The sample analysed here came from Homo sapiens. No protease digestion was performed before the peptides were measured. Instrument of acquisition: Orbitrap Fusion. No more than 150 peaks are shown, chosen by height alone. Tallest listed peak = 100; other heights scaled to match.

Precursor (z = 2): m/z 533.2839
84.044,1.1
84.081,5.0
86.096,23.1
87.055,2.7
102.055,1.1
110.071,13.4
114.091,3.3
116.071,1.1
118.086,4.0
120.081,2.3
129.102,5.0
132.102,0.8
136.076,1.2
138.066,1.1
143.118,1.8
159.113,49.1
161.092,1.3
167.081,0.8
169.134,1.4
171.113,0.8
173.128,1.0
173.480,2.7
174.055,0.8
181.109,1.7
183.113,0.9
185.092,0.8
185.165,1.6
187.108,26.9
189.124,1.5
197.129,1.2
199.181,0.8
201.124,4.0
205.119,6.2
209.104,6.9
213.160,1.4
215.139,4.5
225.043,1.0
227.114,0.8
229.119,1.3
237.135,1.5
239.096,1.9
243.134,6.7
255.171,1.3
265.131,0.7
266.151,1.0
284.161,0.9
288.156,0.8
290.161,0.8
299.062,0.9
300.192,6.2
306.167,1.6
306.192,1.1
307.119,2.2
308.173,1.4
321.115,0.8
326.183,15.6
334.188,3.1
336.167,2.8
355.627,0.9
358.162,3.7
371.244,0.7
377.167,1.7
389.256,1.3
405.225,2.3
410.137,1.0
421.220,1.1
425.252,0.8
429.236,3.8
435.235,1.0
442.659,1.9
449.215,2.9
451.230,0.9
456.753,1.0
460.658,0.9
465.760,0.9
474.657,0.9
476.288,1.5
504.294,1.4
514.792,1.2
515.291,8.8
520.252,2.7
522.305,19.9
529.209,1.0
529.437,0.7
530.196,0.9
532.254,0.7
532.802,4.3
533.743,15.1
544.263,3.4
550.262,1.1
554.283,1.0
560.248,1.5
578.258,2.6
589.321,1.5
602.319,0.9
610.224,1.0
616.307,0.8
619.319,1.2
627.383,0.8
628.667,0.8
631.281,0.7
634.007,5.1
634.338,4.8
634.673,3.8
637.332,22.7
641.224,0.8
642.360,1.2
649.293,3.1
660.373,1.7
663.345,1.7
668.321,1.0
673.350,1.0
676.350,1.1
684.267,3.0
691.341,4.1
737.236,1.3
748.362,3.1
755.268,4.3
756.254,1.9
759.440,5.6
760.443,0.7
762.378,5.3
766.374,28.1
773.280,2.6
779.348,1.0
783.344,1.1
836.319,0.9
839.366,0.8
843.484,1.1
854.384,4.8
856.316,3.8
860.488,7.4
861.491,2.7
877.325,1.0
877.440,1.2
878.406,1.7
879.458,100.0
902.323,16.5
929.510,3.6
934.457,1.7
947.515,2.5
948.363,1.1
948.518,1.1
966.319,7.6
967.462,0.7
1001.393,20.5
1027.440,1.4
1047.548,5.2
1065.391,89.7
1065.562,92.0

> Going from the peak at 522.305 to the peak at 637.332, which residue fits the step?
The spacing comes out at 115.027. That corresponds to aspartate (D), residue mass 115.027.

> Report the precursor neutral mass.
1064.553 Da, i.e. (m/z − 1.00728) × 2.

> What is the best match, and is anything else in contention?
SVLEDPVHAV
Reliability: 0.99

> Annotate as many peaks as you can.
118.086 y1; 189.124 y2; 326.183 y3; 425.252 y4; 522.305 y5; 637.332 y6; 766.374 y7; 879.458 y8; 187.108 b2; 300.192 b3; 429.236 b4; 544.263 b5; 877.440 b8; 171.113 y2-H2O; 308.173 y3-H2O; 619.319 y6-H2O; 748.362 y7-H2O; 159.113 a2; 1065.562 precursor; 169.134 PV-CO internal; 181.109 HA-CO internal; 185.165 VL-CO internal; 197.129 PV internal; 209.104 HA internal; 213.160 VL internal; 215.139 LE-CO internal; 237.135 VH internal; 243.134 LE internal; 334.188 PVH internal; 358.162 LED internal; 405.225 PVHA internal; 449.215 DPVH internal; 84.044 imm. E-H2O; 86.096 imm. L/I; 102.055 imm. E; 110.071 imm. H

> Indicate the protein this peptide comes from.
Protein transport protein Sec61 subunit alpha isoform 1 (SEC61A1, P61619), residues 353 to 362.

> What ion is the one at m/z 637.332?
At m/z 637.332 the ion is y6, which denotes the last 6 residues (DPVHAV), charge 1+.